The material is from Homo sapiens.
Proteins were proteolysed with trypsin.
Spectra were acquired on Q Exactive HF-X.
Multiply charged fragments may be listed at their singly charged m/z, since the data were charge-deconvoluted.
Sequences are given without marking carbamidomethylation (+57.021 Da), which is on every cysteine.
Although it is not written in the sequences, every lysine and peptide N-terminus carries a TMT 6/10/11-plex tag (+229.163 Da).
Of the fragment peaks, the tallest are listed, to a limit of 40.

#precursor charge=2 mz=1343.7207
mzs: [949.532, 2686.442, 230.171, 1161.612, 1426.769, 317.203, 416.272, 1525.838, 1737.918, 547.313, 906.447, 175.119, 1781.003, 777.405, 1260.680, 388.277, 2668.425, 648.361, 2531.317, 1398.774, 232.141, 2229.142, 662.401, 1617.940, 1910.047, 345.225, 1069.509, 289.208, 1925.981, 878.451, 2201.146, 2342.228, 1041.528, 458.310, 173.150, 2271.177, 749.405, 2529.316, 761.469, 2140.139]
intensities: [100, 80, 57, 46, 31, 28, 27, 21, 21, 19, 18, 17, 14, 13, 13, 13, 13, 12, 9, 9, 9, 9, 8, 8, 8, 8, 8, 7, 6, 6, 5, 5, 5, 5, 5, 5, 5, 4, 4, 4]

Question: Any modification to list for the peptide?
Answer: No, none.

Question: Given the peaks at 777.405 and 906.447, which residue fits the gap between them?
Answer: Here the gap is 129.042, a match for glutamate (E) with its residue mass of 129.043.

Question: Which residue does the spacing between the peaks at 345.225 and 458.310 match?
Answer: A residue mass of 113.084, that of leucine or isoleucine (L/I), matches the observed gap of 113.085.

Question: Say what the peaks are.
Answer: 175.119 y1 +R; 232.141 y2 +G; 345.225 y3 +I; 458.310 y4 +I; 662.401 y6 +GF; 761.469 y7 +V; 949.532 y9 +GM; 1161.612 y11 +PD; 1260.680 y12 +V; 1617.940 y13 +K; 1781.003 y14 +Y; 1910.047 y15 +E; 2140.139 y17 +TE; 2271.177 y18 +M; 317.203 b1 +S; 416.272 b2 +V; 547.313 b3 +M; 648.361 b4 +T; 777.405 b5 +E; 906.447 b6 +E; 1069.509 b7 +Y; 1426.769 b8 +K; 1525.838 b9 +V; 1737.918 b11 +PD; 1925.981 b13 +GM; 2229.142 b16 +VGF; 2342.228 b17 +I; 289.208 a1; 388.277 a2; 749.405 a5; 878.451 a6; 1398.774 a8; 2201.146 a16; 2686.442 p; 230.171 intact tag

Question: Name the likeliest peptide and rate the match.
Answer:
1. SVMTEEYKVPDGMVGFIIGR: high

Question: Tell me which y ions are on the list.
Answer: y1, y2, y3, y4, y6, y7, y9, y11, y12, y13, y14, y15, y17 and y18.

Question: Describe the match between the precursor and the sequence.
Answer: Theory gives m/z 1343.7211; the error is then -0.3 ppm.

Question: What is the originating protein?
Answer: Far upstream element-binding protein 1 (FUBP1, Q96AE4), residues 99 to 118.

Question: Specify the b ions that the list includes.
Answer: b1, b2, b3, b4, b5, b6, b7, b8, b9, b11, b13, b16 and b17.